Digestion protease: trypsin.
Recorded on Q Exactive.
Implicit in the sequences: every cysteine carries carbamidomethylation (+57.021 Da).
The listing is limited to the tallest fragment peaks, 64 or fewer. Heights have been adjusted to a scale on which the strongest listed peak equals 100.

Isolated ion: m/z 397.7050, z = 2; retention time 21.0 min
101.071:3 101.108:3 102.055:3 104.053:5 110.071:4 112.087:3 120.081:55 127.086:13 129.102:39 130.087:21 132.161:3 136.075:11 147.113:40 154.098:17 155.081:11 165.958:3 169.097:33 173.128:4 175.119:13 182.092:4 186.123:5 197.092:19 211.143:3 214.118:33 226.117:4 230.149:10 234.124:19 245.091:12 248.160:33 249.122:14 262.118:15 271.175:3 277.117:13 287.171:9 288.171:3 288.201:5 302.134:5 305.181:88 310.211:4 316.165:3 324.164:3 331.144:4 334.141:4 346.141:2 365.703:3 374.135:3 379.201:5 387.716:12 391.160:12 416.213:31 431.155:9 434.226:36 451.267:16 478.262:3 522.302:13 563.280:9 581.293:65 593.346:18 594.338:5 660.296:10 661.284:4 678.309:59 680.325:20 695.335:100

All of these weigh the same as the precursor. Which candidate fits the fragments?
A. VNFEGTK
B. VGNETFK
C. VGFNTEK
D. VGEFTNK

Option A, VNFEGTK. b and y ions matched to peaks: 7 for A, 2 for B, 2 for C and 2 for D.

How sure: 99%
Assigned peaks:
m/z 147.113: y1 +K
m/z 248.160: y2 +T
m/z 305.181: y3 +G
m/z 434.226: y4 +E
m/z 581.293: y5 +F
m/z 695.335: y6 +N
m/z 214.118: b2 +VN
m/z 129.102: y1-H2O
m/z 130.087: y1-NH3
m/z 230.149: y2-H2O
m/z 287.171: y3-H2O
m/z 416.213: y4-H2O
m/z 563.280: y5-H2O
m/z 678.309: y6-NH3
m/z 197.092: b2-NH3
m/z 186.123: a2
m/z 234.124: internal-NF-CO
m/z 249.122: internal-FE-CO
m/z 262.118: internal-NF
m/z 277.117: internal-FE
m/z 334.141: internal-FEG
m/z 391.160: internal-NFE
m/z 101.108: Imm-K
m/z 102.055: Imm-E
m/z 120.081: Imm-F